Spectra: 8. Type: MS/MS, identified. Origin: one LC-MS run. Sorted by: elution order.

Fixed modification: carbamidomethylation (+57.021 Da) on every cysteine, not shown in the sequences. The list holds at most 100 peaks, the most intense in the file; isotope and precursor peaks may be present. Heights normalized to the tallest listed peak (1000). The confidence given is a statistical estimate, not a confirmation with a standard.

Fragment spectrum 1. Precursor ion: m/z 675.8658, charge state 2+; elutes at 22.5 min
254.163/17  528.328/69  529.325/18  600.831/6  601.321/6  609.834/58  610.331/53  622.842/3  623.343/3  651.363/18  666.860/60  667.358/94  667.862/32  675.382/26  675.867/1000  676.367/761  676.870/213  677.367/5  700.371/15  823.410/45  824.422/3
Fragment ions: y5 = 528.328 | y7 = 700.371 | b2 = 254.163 | b6 = 651.363 | b8 = 823.410 | p-H2O++ = 666.860 | p-NH3++ = 667.358 | p++ = 675.867 | p-NH3++ 13C = 667.862 | p++ 13C = 676.367 | p++ 13C2 = 676.870 | p++ 13C3 = 677.367
Best match: RPGKPDGDKPAGR
Estimated confidence: 0.90
Mods: none
Error: +0.5 ppm
Protein: Pseudouridine synthase (rluB, A0A140FWP7)

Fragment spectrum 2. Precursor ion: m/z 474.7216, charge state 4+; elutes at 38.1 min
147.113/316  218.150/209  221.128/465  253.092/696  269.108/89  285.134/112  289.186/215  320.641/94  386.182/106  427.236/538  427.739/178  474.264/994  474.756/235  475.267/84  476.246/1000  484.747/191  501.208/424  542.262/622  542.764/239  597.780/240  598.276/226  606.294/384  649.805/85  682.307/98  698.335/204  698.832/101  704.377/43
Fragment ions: y1 = 147.113 | y2 = 218.150 | y3 = 289.186 | y8++ = 427.236 | y9++ = 484.747 | y10++ = 542.262 | y11++ = 606.294 | y12++ = 649.805 | y13++ = 698.335 | b3 = 386.182 | b4 = 501.208 | y11-NH3++ = 597.780 | a2 = 221.128 | internal HD = 253.092 | internal FH = 285.134 | y8++ 13C = 427.739 | y10++ 13C = 542.764 | y11-NH3++ 13C = 598.276 | y13++ 13C = 698.832
Best match: TFHDPSQDDAREAHAAK
Estimated confidence: 0.99
Mods: none
Error: +0.8 ppm
Protein: Succinate--CoA ligase [ADP-forming] subunit beta (sucC, Q88FB2)

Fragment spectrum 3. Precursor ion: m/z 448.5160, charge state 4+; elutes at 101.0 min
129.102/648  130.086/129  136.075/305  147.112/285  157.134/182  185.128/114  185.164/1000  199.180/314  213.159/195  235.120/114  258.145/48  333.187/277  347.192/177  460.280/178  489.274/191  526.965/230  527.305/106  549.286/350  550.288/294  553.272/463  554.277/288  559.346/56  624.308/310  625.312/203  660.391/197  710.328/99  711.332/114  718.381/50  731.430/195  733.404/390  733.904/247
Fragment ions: y1 = 147.112 | y3 = 347.192 | y4 = 460.280 | y5 = 559.346 | y6 = 660.391 | y7 = 731.430 | y14++ = 733.404 | y14+++ = 489.274 | y15+++ = 526.965 | b2 = 213.159 | y1-H2O = 129.102 | y1-NH3 = 130.086 | y2-H2O = 258.145 | a2 = 185.164 | internal LA-CO = 157.134 | internal LA = 185.128 | internal PH = 235.120 | y15+++ 13C = 527.305 | y14++ 13C = 733.904
Best match: VLLGPHVSEKATVLAEK
Estimated confidence: 0.99
Mods: none
Error: +2.6 ppm
Protein: Large ribosomal subunit protein uL23 (rplW, Q88QN3)
Apparently also in the isolation window: KCLFPAAGYGTR/3 at m/z 447.56, with y3 = 333.187 | b4 = 549.286 | y5 = 553.272 | y6 = 624.308

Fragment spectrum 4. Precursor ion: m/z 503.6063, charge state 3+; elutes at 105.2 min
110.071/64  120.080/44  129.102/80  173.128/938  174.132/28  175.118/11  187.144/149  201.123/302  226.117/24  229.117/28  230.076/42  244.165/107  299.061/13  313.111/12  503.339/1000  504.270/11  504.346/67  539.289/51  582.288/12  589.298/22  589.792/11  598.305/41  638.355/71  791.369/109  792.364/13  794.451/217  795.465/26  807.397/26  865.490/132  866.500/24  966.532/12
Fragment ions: y2 = 244.165 | y5 = 539.289 | y6 = 638.355 | y8 = 794.451 | y9 = 865.490 | y10 = 966.532 | y12++ = 598.305 | b2 = 201.123 | y1-H2O = 129.102 | y12-H2O++ = 589.298 | y12-NH3++ = 589.792 | a2 = 173.128 | internal LD = 229.117 | internal DN = 230.076 | imm H = 110.071 | a2 13C = 174.132 | y9 13C = 866.500
Best match: SLLDNTAGVVHGTPK
Estimated confidence: 0.99
Mods: none
Error: -1.6 ppm
Protein: Sulfatase N-terminal domain-containing protein (PP_1838, Q88LT9)

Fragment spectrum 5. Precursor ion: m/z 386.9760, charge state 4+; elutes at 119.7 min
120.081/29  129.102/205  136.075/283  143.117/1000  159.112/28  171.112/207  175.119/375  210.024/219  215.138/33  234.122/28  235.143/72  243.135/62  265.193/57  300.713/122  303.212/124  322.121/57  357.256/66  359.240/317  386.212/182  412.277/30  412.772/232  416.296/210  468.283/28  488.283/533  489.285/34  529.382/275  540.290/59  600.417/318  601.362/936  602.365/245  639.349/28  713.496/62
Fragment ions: y1 = 175.119 | y2 = 303.212 | y3 = 416.296 | y4 = 529.382 | y4++ = 265.193 | y5 = 600.417 | y5++ = 300.713 | y6 = 713.496 | y6++ = 357.256 | y7-NH3++ = 412.772
Best match: MKSVEEQLALIKR
Estimated confidence: 0.99
Mods: none
Error: -0.5 ppm
Protein: Tyrosine--tRNA ligase (tyrS, Q88QQ2)

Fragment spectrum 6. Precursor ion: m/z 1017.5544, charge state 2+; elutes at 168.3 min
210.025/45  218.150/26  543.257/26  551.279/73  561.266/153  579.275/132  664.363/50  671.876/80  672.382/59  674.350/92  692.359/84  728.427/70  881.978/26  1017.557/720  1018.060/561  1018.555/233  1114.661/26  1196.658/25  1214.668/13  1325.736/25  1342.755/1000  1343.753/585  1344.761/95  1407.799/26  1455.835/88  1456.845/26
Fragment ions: y2 = 218.150 | y11 = 1114.661 | y13 = 1342.755 | y13++ = 671.876 | y14 = 1455.835 | y14++ = 728.427 | y17++ = 881.978 | b6 = 579.275 | b7 = 692.359 | y13-NH3 = 1325.736 | b6-H2O = 561.266 | b7-H2O = 674.350 | a6 = 551.279 | a7 = 664.363 | p++ = 1017.557 | y13++ 13C = 672.382 | p++ 13C = 1018.060 | p++ 13C2 = 1018.555 | y13 13C = 1343.753 | y13 13C2 = 1344.761 | y14 13C = 1456.845
Best match: GLTSGYIPMGGVIVRDTVAK
Estimated confidence: 0.90
Mods: none
Error: -1.8 ppm
Protein: Polyamine:pyruvate transaminase (spuC-II, Q88CJ8)

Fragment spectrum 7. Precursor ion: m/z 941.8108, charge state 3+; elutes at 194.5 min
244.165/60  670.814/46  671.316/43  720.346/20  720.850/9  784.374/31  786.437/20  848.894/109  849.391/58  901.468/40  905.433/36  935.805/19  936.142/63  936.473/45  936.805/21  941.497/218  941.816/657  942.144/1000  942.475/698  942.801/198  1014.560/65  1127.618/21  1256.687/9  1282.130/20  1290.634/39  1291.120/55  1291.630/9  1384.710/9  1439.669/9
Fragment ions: y2 = 244.165 | y7 = 786.437 | y8 = 901.468 | y9 = 1014.560 | y10 = 1127.618 | y11 = 1256.687 | y12 = 1384.710 | b12++ = 670.814 | b13 = 1439.669 | b13++ = 720.346 | b14++ = 784.374 | b15++ = 848.894 | b16++ = 905.433 | b23++ = 1290.634 | b23-NH3++ = 1282.130 | p-H2O+++ = 935.805 | p-NH3+++ = 936.142 | b12++ 13C = 671.316 | b13++ 13C = 720.850 | b15++ 13C = 849.391 | p-NH3+++ 13C = 936.473 | p-NH3+++ 13C2 = 936.805
Best match: AESEHYRPVAEAVQELLDEGRLSPK
Estimated confidence: 0.90
Mods: none
Error: -3.3 ppm
Protein: RNA polymerase-associated protein RapA (rapA, Q88NR0)

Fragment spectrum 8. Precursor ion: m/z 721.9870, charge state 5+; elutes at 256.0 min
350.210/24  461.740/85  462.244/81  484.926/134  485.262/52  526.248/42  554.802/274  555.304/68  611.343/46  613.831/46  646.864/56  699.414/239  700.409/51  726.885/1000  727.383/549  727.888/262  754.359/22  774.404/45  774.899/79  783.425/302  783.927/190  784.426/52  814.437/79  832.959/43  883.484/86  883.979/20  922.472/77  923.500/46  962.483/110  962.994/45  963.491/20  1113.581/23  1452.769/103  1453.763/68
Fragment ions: y6 = 699.414 | y6++ = 350.210 | y7 = 814.437 | y10 = 1113.581 | y11++ = 613.831 | y13 = 1452.769 | y13++ = 726.885 | y13+++ = 484.926 | y14++ = 783.425 | y15++ = 832.959 | y16++ = 883.484 | b10++ = 554.802 | b11++ = 611.343 | b12++ = 646.864 | b15-H2O++ = 774.404 | b15-NH3++ = 774.899 | b18-H2O++ = 962.483 | internal PEIDA = 526.248 | y13+++ 13C = 485.262 | b10++ 13C = 555.304 | y13++ 13C = 727.383 | y13++ 13C2 = 727.888 | y14++ 13C = 783.927 | y14++ 13C2 = 784.426 | y16++ 13C = 883.979 | y13 13C = 1453.763
Best match: HKLAISTLEDLAEGSFQTVIPEIDAIDPAKVER
Estimated confidence: 0.90
Mods: none
Error: -0.1 ppm
Protein: 2-oxoglutarate dehydrogenase E1 component (sucA, Q88FA9)

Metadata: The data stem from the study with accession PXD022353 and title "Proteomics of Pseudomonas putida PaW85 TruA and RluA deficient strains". Taxonomy: Pseudomonas putida KT2440. Recorded for this sample: strain: PaW85 (KT2440 isogenic); material: whole cells; genotype: truA deletion; medium: M9 glucose + casamino acids; time: mid-log phase. The protein sample was treated with trypsin for digestion. Acquisition was done on LTQ Orbitrap XL.